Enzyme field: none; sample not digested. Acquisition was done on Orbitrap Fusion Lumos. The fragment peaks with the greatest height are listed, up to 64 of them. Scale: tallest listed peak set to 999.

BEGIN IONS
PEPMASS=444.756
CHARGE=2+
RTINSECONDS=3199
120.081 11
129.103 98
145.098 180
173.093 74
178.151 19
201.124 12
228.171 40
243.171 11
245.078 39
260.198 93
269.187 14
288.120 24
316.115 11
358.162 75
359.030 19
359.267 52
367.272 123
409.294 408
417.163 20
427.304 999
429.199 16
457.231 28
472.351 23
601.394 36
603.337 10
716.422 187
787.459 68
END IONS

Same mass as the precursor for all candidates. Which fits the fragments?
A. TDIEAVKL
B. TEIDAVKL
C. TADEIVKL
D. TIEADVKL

C
Matching the b and y ions to the spectrum gives 3 for A, 3 for B, 9 for C and 3 for D.

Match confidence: very strong, 99%
Annotated peaks: {"a2+": 145.098, "b2+": 173.093, "y2-NH3+": 243.171, "y2+": 260.198, "b3+": 288.120, "ADE internal": 316.115, "DEI internal": 358.162, "y3+": 359.267, "b4+": 417.163, "ADEI internal": 429.199, "DEIV internal": 457.231, "y4+": 472.351, "y5+": 601.394, "y6+": 716.422, "y7+": 787.459}